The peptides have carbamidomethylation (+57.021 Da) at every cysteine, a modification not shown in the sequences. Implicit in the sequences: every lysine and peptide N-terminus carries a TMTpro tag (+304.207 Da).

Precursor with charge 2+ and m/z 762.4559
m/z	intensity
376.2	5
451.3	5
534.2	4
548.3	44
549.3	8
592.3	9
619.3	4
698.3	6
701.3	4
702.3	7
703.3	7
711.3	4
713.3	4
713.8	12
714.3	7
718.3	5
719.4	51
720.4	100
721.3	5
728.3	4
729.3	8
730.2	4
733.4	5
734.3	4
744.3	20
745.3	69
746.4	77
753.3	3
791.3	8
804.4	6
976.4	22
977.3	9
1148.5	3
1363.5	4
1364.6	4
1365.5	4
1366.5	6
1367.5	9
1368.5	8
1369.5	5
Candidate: AATAATQGPK, probability 50% or AATATAQGPK, probability 40%
Two adjacent residues could be the other way round.
Observed mass: 1522.897 Da
Marked peaks (top candidate): 548.3 -> y(2); 976.4 -> b(8) or y(7); 549.3 -> y(2) M+1; 791.3 -> b(6); 733.4 -> y(4); 376.2 -> b(1); 451.3 -> y(1); 619.3 -> b(4); 753.3 -> prec-H2O²⁺; 1148.5 -> y(9)

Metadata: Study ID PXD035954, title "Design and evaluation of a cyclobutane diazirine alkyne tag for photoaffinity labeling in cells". This one is from Homo sapiens. This study develops PALBOX, a cyclobutane diazirine alkyne photoaffinity tag with reduced pH-dependent labeling, and tests it on small molecule probes in human cells. Mass spectrometry was used to identify labeled proteins and to map probe binding sites, for example on cereblon. The digesting enzyme was trypsin. Mass spectrometer: Orbitrap Fusion Lumos. Fragmentation method: CID. Fragment masses are of low resolution, good to about 0.5 m/z.